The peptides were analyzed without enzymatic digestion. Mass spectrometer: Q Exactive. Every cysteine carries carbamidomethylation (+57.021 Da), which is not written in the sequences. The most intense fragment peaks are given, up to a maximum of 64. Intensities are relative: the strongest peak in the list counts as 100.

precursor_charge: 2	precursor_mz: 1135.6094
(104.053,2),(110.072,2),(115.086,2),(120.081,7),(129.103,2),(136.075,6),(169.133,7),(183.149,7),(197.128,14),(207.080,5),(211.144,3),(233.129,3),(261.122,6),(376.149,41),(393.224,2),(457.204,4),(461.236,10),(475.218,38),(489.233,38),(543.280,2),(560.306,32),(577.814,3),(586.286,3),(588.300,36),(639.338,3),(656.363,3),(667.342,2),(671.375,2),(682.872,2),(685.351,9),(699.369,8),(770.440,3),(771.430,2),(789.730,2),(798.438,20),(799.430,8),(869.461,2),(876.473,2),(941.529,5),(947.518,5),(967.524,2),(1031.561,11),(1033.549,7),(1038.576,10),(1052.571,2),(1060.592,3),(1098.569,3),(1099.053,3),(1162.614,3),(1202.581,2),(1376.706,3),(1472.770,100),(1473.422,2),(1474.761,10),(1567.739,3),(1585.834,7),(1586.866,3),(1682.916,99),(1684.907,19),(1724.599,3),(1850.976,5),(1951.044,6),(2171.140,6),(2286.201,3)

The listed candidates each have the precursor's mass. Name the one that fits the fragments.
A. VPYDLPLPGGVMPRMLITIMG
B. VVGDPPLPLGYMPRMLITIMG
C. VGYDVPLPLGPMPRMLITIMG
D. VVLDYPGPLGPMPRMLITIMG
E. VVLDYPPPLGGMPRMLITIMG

A, i.e. VPYDLPLPGGVMPRMLITIMG.

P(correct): 0.99
Fragment assignments:
mz,ion
1472.770,y14
1682.916,y16
376.149,int. PYD
475.218,b4
489.233,int. PYDL
588.300,b5
560.306,a5
798.438,b7
197.128,b2
1031.561,y9
685.351,b6
699.369,int. PYDLPL
183.149,int. LP-CO
169.133,a2
1951.044,b18
136.075,imm. Y
261.122,int. PY
2171.140,y20
207.080,y2
457.204,b4-H2O
770.440,a7
1162.614,y10
211.144,int. LP
233.129,int. PY-CO
586.286,int. PYDLP
104.053,imm. M
967.524,b18-NH3++
667.342,b6-H2O